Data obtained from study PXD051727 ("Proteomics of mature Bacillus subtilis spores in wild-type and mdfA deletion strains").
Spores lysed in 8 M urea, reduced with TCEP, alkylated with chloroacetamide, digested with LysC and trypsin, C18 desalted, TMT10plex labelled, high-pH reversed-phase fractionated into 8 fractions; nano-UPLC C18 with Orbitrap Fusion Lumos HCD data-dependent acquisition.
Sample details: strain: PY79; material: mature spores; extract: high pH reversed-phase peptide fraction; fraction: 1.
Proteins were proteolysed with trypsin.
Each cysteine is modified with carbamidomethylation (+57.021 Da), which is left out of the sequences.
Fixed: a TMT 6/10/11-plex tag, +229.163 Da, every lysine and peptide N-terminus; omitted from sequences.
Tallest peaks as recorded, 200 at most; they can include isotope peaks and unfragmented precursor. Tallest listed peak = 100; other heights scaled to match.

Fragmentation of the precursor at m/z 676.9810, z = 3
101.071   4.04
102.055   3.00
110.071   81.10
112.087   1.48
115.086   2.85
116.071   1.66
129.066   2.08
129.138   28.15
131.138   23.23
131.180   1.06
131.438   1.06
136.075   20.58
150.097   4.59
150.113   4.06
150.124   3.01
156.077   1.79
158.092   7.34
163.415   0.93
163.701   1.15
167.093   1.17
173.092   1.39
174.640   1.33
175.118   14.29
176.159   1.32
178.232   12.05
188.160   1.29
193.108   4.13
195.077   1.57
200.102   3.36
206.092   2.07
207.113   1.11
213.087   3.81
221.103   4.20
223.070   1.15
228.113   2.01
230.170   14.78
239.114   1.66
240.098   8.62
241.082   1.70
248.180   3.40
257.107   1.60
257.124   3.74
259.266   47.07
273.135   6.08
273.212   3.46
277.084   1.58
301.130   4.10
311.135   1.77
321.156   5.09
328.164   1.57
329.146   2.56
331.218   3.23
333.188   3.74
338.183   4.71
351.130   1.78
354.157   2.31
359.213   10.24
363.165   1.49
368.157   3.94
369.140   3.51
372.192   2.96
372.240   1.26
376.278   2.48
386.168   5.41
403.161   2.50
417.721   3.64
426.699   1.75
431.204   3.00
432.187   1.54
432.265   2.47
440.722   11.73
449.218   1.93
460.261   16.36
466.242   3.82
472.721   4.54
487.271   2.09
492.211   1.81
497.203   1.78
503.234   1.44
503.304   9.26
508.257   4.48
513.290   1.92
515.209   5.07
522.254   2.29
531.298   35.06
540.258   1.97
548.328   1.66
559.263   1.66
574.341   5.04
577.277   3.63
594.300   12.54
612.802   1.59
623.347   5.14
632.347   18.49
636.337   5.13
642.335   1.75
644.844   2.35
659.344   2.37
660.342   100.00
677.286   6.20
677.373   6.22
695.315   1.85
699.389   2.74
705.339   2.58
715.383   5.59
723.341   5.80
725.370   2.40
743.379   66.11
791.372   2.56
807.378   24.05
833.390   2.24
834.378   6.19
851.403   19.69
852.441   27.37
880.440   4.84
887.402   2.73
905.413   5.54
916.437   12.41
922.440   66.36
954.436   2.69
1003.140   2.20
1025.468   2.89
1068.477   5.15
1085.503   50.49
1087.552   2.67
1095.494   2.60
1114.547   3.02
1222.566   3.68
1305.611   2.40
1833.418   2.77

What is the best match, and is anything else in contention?
ETAEM[Oxidation]HYAQEQQYR
Probability: 99%

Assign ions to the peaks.
660.342: b4
110.071: Imm-H
922.440: y7
743.379: b5-CH4SO
1085.503: y8
531.298: b3
129.138: reporter ion
807.378: b5
131.138: reporter ion
136.075: Imm-Y
851.403: y6
632.347: a4
460.261: b2
230.170: intact tag
175.118: y1
594.300: y4
359.213: b1
503.304: a3
158.092: y1-NH3
834.378: y6-NH3
273.135: int HY-CO
723.341: y5
905.413: y7-NH3
386.168: int QEQ
1068.477: y8-NH3
321.156: y2-NH3
880.440: b6-CH4SO
338.183: y2
472.721: b6 2+
301.130: int HY
101.071: Imm-Q
368.157: int QEQ-H2O
466.242: y3
257.124: int QQ
1222.566: y9
577.277: y4-NH3
200.102: int AQ
331.218: a1
102.055: Imm-E
705.339: y5-H2O
329.146: int AQE
432.265: a2
833.390: y6-H2O
449.218: y3-NH3
513.290: b3-H2O
492.211: int YAQE
311.135: int AQE-H2O
642.335: b4-H2O
277.084: int EM[Oxidation]
363.165: int YAQ
112.087: Imm-R-NH3
173.092: int TA

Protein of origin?
Uncharacterized protein YfkD (yfkD, O34579), residues 134 to 147.

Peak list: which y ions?
y1, y2, y3, y4, y5, y6, y7, y8 and y9.